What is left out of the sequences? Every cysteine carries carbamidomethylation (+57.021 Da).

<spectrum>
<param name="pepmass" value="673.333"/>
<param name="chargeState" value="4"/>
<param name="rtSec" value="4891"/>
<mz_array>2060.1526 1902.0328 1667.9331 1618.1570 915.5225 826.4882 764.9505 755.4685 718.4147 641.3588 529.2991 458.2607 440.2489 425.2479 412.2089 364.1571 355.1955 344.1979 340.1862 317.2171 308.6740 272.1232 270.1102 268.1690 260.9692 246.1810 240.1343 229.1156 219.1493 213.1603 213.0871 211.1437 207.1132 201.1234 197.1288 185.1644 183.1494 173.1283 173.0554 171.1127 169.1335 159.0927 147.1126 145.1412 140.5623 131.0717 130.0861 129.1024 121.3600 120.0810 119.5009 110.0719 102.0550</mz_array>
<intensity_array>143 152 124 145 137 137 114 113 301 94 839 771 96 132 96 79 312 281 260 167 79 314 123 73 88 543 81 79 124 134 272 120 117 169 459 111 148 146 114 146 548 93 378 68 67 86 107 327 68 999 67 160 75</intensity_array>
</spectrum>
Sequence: DGVFSEFFHVNDADGNLALIPDGIK, 0.90
Mods: none
Molecular formula: C122H180N30O39
Monoisotopic mass: 2689.3024 Da
Explained intensity: 34%
Bonds covered: 6 of 24
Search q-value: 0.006
From protein: NAD(P)-dependent alcohol dehydrogenase (adh, A0A0B7H1Q9)
Residues: 117-141
Precursor neutral mass: 2689.303 Da
Residues whose order the peaks leave open: D1-G2, F4-A18, P21-D22, G23-I24
Peaks accounted for: y1 +K (147.11) | y3 +GI (317.22) | y5 +PD (529.30) | y7 +LI (755.47) | b2 +DG (173.06) | b3 +V (272.12) | y1-H2O (129.10) | y1-NH3 (130.09) | internal PDG (270.11) | immonium E (102.06) | immonium H (110.07) | immonium F (120.08)

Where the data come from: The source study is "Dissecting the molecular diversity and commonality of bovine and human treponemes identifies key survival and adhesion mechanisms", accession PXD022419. Sample details: material: cell pellet. Protein digestion was performed with trypsin. The instrument in this experiment was Q Exactive.